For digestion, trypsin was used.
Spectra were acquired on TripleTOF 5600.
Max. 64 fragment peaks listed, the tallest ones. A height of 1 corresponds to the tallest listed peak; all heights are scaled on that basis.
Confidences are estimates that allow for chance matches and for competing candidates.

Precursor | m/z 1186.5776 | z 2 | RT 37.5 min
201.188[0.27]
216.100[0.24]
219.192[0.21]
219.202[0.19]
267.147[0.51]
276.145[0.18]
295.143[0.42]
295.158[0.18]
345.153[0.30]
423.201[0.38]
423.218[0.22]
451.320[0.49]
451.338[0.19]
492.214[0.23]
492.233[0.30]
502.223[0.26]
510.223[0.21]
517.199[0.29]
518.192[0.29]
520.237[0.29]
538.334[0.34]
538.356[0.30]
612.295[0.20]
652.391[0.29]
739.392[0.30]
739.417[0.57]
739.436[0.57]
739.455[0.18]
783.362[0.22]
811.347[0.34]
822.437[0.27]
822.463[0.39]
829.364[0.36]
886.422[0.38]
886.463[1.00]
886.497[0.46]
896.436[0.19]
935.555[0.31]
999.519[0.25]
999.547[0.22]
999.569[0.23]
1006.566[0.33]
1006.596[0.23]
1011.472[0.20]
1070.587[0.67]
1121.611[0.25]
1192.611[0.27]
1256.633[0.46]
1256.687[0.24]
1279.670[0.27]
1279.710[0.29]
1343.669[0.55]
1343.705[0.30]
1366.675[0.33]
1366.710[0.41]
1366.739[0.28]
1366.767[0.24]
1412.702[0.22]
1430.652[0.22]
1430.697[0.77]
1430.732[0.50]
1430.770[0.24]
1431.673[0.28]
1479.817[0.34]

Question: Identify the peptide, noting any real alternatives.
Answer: FFQSFGDLSSADAIM(ox)SNSK(itraq8)
Confidence: 0.99

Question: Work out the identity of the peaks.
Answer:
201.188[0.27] [unassigned]
216.100[0.24] [unassigned]
219.192[0.21] [unassigned]
219.202[0.19] [unassigned]
267.147[0.51] [a2]
276.145[0.18] [unassigned]
295.143[0.42] [b2]
295.158[0.18] [unassigned]
345.153[0.30] [unassigned]
423.201[0.38] [b3]
423.218[0.22] [unassigned]
451.320[0.49] [y1]
451.338[0.19] [unassigned]
492.214[0.23] [unassigned]
492.233[0.30] [b4-H2O]
502.223[0.26] [unassigned]
510.223[0.21] [unassigned]
517.199[0.29] [unassigned]
518.192[0.29] [unassigned]
520.237[0.29] [unassigned]
538.334[0.34] [unassigned]
538.356[0.30] [y2]
612.295[0.20] [unassigned]
652.391[0.29] [y3]
739.392[0.30] [unassigned]
739.417[0.57] [y4]
739.436[0.57] [unassigned]
739.455[0.18] [unassigned]
783.362[0.22] [unassigned]
811.347[0.34] [b7-H2O]
822.437[0.27] [unassigned]
822.463[0.39] [y5-CH4SO]
829.364[0.36] [b7]
886.422[0.38] [unassigned]
886.463[1.00] [y5]
886.497[0.46] [unassigned]
896.436[0.19] [unassigned]
935.555[0.31] [unassigned]
999.519[0.25] [unassigned]
999.547[0.22] [y6]
999.569[0.23] [unassigned]
1006.566[0.33] [unassigned]
1006.596[0.23] [unassigned]
1011.472[0.20] [b9-H2O]
1070.587[0.67] [y7]
1121.611[0.25] [y8-CH4SO]
1192.611[0.27] [unassigned]
1256.633[0.46] [y9]
1256.687[0.24] [unassigned]
1279.670[0.27] [y10-CH4SO]
1279.710[0.29] [unassigned]
1343.669[0.55] [y10]
1343.705[0.30] [unassigned]
1366.675[0.33] [unassigned]
1366.710[0.41] [y11-CH4SO]
1366.739[0.28] [unassigned]
1366.767[0.24] [unassigned]
1412.702[0.22] [y11-H2O]
1430.652[0.22] [unassigned]
1430.697[0.77] [y11]
1430.732[0.50] [unassigned]
1430.770[0.24] [unassigned]
1431.673[0.28] [unassigned]
1479.817[0.34] [unassigned]

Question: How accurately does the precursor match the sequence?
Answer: Compared with the calculated m/z (1186.5727), the error amounts to +4.1 ppm.

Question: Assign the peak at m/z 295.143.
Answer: The peak at m/z 295.143 comes from b2, that is, the first 2 residues (FF), charge 1+.

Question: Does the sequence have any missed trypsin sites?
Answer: No site was missed.